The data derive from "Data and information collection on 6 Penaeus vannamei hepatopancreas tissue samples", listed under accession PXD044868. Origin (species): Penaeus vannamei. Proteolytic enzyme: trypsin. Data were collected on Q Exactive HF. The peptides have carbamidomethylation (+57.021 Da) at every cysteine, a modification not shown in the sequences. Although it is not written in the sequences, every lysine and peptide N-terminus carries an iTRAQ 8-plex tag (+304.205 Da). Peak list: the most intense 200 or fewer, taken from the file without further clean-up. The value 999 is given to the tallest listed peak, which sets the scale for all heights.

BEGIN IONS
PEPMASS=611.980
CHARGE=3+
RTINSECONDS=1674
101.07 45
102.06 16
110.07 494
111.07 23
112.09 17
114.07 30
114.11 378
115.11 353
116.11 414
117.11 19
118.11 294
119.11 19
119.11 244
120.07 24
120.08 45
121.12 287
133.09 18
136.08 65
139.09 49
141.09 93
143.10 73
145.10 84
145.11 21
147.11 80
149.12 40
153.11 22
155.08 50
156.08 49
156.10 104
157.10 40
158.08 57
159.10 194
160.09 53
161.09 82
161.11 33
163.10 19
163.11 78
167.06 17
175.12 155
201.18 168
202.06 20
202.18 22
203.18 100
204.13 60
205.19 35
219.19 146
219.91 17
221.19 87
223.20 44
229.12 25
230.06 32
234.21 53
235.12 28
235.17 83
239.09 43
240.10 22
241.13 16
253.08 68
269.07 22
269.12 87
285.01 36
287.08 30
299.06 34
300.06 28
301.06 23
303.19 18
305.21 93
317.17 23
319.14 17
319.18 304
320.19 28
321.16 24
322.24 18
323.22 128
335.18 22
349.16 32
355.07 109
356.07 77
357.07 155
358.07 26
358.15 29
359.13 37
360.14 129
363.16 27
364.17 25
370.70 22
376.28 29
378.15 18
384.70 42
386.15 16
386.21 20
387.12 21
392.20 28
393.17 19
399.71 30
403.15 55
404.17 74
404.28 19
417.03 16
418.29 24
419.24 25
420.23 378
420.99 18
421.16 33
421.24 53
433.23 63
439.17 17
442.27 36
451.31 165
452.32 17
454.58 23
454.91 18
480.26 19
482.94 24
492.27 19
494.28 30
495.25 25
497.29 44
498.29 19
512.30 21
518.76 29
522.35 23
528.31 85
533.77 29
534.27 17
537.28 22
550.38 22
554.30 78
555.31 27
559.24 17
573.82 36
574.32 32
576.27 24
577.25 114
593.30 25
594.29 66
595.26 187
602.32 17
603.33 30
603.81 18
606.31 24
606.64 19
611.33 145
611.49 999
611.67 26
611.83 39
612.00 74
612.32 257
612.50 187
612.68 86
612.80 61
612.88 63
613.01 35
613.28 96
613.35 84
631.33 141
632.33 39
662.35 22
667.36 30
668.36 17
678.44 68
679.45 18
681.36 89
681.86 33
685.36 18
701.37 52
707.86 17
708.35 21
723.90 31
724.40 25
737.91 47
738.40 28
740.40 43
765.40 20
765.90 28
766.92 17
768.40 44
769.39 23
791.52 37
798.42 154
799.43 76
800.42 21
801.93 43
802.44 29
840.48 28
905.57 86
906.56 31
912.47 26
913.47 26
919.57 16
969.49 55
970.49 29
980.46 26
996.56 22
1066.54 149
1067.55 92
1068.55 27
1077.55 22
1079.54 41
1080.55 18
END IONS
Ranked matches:
* DPNHPGNPFGPPQR - 99%
PTMs: only the fixed ones; Intensity explained: 35%; Cleavages seen: 10 of 13; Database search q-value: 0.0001; Species: Penaeus vannamei; Termini: one end was not made by the enzyme; Order not shown by the fragments: P2-N3, P11-Q13
Peaks accounted for:
- 175.12: y1
- 497.29: y4
- 554.30: y5
- 701.37: y6
- 798.42: y7
- 399.71: y7++
- 912.47: y8
- 969.49: y9
- 1066.54: y10
- 533.77: y10++
- 707.86: y13++
- 420.23: b1
- 631.33: b3
- 768.40: b4
- 384.70: b4++
- 433.23: b5++
- 518.76: b7++
- 480.26: y4-NH3
- 537.28: y5-NH3
- 603.33: a3
- 740.40: a4
- 606.31: precursor-NH3+++
- 269.12: internal PGN
- 101.07: imm Q
- 110.07: imm H
- 112.09: imm R-NH3
- 114.11: reporter ion
- 115.11: reporter ion
- 116.11: reporter ion
- 117.11: reporter ion
- 118.11: reporter ion
- 119.11: reporter ion
- 119.11: reporter ion
- 121.12: reporter ion
- 111.07: imm H isotope
- 421.24: b1 isotope
- 498.29: y4 isotope
- 534.27: y10++ isotope
- 555.31: y5 isotope
- 632.33: b3 isotope
- 799.43: y7 isotope
- 913.47: y8 isotope
- 970.49: y9 isotope
- 1067.55: y10 isotope
- 1068.55: y10 2nd isotope